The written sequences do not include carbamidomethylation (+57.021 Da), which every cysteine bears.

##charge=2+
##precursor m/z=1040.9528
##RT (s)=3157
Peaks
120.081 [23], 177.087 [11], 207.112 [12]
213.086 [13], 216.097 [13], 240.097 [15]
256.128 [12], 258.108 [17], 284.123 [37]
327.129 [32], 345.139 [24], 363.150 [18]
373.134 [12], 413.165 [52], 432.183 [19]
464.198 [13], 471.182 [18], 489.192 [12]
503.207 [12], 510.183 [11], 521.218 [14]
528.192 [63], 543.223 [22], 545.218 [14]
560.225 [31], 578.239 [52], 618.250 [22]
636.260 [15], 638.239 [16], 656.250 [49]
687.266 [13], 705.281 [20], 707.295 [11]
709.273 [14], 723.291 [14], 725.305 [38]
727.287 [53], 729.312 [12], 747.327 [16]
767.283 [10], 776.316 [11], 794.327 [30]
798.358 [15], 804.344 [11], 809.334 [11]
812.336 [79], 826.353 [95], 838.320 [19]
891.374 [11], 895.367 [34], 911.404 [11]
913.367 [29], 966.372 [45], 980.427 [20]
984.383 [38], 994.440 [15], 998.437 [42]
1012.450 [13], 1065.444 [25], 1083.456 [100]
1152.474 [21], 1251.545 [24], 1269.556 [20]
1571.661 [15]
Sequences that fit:
1. EQPGEEDQAVSVSFGGTEGSA (prob. 80%)
2. EQPGEDEQAVSVSFGGTEGSA (prob. 20%)
The peaks leave doubt about the order of one residue pair.
Neutral mass: 2079.891 Da
Peaks accounted for under the best match: 120.08 (immonium F), 177.09 (y2), 216.10 (y3-H2O), 240.10 (b2-H2O), 258.11 (b2), 284.12 (internal PGE), 345.14 (y4-H2O), 363.15 (y4), 373.13 (internal EDQ), 413.17 (internal PGEE), 464.20 (y5), 503.21 (y6-H2O), 521.22 (y6), 528.19 (internal PGEED), 560.23 (y7-H2O), 578.24 (y7), 656.25 (internal PGEEDQ), 707.30 (y8-H2O), 725.31 (y8), 767.28 (b7-H2O), 794.33 (y9-H2O), 812.34 (y9), 911.40 (y10), 966.37 (b9-H2O), 980.43 (y11-H2O), 984.38 (b9), 998.44 (y11), 1065.44 (b10-H2O), 1083.46 (b10), 1152.47 (b11-H2O), 1251.55 (b12-H2O), 1269.56 (b12)

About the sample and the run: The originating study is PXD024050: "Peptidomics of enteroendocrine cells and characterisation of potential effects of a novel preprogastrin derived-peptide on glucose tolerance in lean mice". Sample species: Mus musculus. Sample preparation did not include digestion with a protease. Recorded on Q Exactive.